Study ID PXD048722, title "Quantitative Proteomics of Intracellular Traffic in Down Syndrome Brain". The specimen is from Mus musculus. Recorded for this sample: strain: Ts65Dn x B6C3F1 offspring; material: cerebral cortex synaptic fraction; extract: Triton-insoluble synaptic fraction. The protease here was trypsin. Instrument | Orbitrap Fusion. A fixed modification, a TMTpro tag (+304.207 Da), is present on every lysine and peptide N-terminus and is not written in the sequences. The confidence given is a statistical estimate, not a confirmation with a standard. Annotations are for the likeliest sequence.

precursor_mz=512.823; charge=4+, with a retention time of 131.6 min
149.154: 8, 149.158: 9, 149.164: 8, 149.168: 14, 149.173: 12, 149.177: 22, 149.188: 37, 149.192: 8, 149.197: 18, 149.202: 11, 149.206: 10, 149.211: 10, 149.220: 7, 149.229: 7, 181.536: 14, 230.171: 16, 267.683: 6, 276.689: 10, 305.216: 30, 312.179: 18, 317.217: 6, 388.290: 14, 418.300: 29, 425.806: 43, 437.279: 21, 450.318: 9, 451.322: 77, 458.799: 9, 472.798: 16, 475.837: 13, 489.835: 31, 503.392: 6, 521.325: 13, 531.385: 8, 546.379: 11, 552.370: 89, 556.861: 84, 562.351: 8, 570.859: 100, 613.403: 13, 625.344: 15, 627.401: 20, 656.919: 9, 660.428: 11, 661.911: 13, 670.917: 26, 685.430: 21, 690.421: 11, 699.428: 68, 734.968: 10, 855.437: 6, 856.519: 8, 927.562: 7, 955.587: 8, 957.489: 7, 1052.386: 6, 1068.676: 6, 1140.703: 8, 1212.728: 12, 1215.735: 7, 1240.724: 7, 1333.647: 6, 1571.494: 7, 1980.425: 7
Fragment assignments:
451.32 → y1
552.37 → y2
276.69 → y2++
418.30 → b1
531.39 → b2
660.43 → b3
437.28 → b5++
472.80 → b6++
521.33 → b7++
1140.70 → b8
570.86 → b8++
627.40 → b9++
670.92 → b10++
699.43 → b11++
267.68 → y2-H2O++
317.22 → y3-H2O++
856.52 → b5-NH3
927.56 → b6-NH3
562.35 → b8-NH3++
661.91 → b10-H2O++
690.42 → b11-H2O++
503.39 → a2
305.22 → tag ion
Potential peptides:
1. LIEGRAPVISGVTK 99%
Mods: only the fixed ones | Calculated monoisotopic mass: 2047.2651 Da | Bonds covered: 12 of 13 | Taxon: Mus musculus | Order taken from the database: G4-R5